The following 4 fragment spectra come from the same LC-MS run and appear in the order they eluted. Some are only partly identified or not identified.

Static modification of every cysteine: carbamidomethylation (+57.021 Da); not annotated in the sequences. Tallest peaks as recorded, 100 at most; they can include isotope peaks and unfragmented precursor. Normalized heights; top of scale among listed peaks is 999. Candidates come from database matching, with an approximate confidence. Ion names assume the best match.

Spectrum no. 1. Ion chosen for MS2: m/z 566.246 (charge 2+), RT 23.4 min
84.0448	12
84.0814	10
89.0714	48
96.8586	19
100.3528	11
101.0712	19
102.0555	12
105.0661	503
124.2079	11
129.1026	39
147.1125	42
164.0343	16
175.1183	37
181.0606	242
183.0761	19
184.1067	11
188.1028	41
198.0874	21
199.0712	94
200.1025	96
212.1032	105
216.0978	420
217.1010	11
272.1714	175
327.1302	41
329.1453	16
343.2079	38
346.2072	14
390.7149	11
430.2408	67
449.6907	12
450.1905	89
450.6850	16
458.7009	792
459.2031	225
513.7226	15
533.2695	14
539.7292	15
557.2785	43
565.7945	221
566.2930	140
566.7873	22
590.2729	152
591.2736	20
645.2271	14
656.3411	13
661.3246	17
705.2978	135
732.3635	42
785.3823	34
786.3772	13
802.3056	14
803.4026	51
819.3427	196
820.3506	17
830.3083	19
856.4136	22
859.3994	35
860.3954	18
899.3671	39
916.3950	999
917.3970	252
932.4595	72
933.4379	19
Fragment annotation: -
ID: no confident match

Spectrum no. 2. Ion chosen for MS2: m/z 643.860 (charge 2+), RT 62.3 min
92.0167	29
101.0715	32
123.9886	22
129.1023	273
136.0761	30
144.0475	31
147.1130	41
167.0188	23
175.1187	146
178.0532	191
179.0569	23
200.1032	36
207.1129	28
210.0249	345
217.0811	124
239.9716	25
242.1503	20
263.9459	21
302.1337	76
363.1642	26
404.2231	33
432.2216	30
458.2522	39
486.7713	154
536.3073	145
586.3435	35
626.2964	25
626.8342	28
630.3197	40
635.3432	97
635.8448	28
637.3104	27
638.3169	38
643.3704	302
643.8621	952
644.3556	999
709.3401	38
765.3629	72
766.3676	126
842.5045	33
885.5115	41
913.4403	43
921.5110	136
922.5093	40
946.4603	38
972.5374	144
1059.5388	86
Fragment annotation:
mz,ion
175.12,y1
404.22,y4
946.46,y9
1059.54,y10
635.34,prec-NH3++
101.07,Imm-Q
635.84,prec-NH3++ M+1
ID: KVIDQALDAGTR (fair)
Apparently also in the isolation window: SEVSGGGKKPWR, charge 2, m/z 644.34; its peaks: b2 217.08, y3 458.25, y4 586.34, y8 885.51, y9 972.54

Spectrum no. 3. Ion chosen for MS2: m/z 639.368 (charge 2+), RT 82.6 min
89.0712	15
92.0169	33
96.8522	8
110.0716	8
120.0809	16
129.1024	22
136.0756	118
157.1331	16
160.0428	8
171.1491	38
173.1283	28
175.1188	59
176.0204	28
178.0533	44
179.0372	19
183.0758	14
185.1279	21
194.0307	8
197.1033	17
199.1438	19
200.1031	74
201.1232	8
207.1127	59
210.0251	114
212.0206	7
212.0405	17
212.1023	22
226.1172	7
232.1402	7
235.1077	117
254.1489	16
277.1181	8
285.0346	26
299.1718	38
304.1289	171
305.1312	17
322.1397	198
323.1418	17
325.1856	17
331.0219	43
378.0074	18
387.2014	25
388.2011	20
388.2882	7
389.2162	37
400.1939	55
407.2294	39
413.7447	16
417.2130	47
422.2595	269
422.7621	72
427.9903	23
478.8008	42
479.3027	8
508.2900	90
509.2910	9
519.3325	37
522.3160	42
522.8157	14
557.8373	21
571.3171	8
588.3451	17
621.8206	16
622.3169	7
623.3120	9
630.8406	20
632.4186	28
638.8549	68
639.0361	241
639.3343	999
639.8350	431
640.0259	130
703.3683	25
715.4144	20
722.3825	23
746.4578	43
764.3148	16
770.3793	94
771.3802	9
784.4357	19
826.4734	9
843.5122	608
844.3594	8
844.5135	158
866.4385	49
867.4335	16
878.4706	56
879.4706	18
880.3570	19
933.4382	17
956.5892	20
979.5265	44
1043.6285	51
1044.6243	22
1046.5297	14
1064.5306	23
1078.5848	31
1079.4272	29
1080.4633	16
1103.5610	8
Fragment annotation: -
ID: unknown
Seems to contain ions of: GRADGVVDYLGR, charge 2, m/z 639.33; its peaks: y1 175.12, y2 232.14, b4 400.19, y4 508.29, y5 623.31, y6 722.38, b8 770.38, y8 878.47, b9 933.44, b10 1046.53, y10 1064.53

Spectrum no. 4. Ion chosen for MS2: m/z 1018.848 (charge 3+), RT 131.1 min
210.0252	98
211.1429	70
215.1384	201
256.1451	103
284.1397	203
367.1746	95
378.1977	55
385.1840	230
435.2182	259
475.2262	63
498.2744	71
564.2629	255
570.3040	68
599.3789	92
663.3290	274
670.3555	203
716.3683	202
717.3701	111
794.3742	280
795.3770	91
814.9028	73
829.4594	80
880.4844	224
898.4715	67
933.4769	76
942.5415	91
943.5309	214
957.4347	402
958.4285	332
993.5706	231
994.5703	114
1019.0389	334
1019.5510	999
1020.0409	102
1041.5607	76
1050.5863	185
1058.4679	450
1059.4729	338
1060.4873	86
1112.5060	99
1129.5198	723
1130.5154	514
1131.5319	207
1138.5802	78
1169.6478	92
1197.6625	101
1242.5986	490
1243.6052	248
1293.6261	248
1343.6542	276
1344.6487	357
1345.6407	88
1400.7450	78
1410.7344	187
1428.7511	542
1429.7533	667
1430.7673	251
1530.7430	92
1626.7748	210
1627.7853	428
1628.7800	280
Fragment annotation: -
ID: none found

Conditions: This sample is of Pseudomonas aeruginosa PAO1 origin. Recorded for this sample: strain: PAO1; material: cell lysate; medium: iron-starvation medium. Enzyme: trypsin. Note that the instrument was Q Exactive.